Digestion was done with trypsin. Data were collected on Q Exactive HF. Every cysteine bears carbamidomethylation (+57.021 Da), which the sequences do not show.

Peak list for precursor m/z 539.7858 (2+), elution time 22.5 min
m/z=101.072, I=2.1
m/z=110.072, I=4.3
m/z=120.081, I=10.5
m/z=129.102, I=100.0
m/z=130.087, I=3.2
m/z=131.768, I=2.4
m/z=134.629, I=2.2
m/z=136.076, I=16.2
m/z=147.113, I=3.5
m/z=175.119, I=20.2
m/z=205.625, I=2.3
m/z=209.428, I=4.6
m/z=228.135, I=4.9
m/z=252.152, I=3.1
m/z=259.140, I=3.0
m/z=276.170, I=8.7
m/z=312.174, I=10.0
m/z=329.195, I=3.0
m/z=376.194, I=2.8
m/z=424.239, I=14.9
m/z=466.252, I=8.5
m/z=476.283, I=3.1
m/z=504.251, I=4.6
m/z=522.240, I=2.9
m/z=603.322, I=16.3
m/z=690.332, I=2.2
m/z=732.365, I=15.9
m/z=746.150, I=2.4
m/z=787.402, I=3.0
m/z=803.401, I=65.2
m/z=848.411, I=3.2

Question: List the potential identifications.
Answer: FKAEVQSNR
Match probability: 99%

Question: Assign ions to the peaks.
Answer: 101.07 = immonium Q, 120.08 = immonium F, 175.12 = y1, 228.14 = internal-VQ, 276.17 = b2, 329.20 = b3-H2O, 376.19 = y3, 466.25 = y8++, 504.25 = y4, 603.32 = y5, 732.37 = y6, 803.40 = y7

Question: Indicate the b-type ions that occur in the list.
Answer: b2.

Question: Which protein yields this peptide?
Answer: Signal transducer and activator of transcription 5A (STAT5A, P42229), residues 515 to 523 (other genes whose proteins hold it: 1).